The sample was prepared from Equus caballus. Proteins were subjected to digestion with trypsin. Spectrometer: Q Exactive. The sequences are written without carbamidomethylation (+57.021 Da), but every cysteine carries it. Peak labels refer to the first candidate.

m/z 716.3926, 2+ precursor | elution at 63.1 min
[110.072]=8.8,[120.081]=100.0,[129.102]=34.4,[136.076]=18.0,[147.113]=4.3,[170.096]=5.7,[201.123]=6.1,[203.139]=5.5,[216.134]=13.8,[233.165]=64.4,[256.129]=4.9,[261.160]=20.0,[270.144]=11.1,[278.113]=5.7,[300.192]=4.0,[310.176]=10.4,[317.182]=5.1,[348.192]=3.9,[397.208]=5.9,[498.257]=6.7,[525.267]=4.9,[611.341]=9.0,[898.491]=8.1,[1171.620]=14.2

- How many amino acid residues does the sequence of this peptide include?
  Length: 13 residues.

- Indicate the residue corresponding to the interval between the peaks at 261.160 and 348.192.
  The distance between the peaks is 87.032, which fits the residue mass of serine (S), 87.032.

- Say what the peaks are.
  120.081	F immonium
136.076	Y immonium
201.123	LS internal
216.134	SK internal
233.165	a2
261.160	b2
310.176	y2
317.182	TSK internal
348.192	b3
397.208	y3
498.257	y4
611.341	y5
898.491	y8
1171.620	y11

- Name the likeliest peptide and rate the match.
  {"FLSSVSTVLTSKY": 0.99}